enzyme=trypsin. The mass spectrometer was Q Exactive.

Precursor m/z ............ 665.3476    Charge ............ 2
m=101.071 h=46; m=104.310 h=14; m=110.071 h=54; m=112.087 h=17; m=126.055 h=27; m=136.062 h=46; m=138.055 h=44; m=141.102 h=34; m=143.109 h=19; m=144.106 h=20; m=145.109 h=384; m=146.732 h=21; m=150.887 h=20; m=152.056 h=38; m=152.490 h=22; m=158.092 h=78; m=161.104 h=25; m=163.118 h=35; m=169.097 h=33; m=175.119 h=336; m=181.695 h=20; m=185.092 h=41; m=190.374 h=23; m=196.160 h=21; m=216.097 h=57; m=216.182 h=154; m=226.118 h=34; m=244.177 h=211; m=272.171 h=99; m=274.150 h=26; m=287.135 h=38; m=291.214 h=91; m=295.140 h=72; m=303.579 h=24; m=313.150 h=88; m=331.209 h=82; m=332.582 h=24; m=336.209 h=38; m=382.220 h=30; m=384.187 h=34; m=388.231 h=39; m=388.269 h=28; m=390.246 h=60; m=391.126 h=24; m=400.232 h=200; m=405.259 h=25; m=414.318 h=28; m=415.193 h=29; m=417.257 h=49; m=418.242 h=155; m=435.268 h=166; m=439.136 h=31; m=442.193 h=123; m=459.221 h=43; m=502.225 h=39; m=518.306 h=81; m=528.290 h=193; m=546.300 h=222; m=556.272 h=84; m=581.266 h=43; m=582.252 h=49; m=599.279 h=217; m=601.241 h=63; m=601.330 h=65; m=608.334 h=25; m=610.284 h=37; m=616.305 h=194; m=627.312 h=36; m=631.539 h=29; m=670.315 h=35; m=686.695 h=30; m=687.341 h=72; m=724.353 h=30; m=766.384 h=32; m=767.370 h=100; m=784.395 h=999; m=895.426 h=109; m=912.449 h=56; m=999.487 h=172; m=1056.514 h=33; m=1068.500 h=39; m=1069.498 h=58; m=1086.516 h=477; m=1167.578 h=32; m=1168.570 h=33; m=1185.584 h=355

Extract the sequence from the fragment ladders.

Neutral precursor mass: 1328.681 Da, from m/z 665.3476 at charge 2+.

From the C-terminus, the y series, with water plus one proton (19.018) as its origin:
y1 175.119: +156.101 = R
y(n) 616.305: +441.186 = an unresolved gap
y(n) 687.341: +71.036 = A
y(n) 784.395: +97.054 = P
y(n) 912.449: +128.054 = Q
y(n) 999.487: +87.038 = S
y(n) 1086.516: +87.029 = S
From the last y ion to the whole peptide (MH+): 243.17 = V with the terminal +144.10

b series, reading in from the N-terminus, initial value a proton (1.007):
b1 244.177: +243.170 = V with the terminal +144.10
b2 331.209: +87.032 = S
b3 418.242: +87.033 = S
b4 546.300: +128.058 = Q

What the steps support is [+144.1021]-VSSQPA[441.186]R; they leave the rest open.

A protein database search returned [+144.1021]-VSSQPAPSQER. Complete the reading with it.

441.186 = PSQE (calculated 441.186)
Total: 1328.681 Da calculated, 1328.681 Da from the precursor.

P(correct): 99%
Assigned peaks: 784.395 y7; 1086.516 y10; 145.109 cleaved tag; 175.119 y1; 546.300 b4; 599.279 y5-NH3; 244.177 b1; 400.232 b3-H2O; 616.305 y5; 528.290 b4-H2O; 999.487 y9; 418.242 b3; 216.182 a1; 442.193 internal PSQE; 895.426 y8-NH3; 767.370 y7-NH3; 313.150 internal SQP; 331.209 b2; 518.306 a4; 158.092 y1-NH3; 687.341 y6; 295.140 internal SQP-H2O; 390.246 a3; 1069.498 y10-NH3; 216.097 internal SQ; 912.449 y8; 101.071 imm Q; 185.092 internal PS; 1068.500 y10-H2O; 502.225 y4-NH3; 287.135 y2-NH3; 610.284 internal PAPSQE; 670.315 y6-NH3; 384.187 y7-NH3(2+); 226.118 internal QP; 141.102 internal PA-CO; 169.097 internal PA; 766.384 y7-H2O; 415.193 y3-NH3; 112.087 imm R-NH3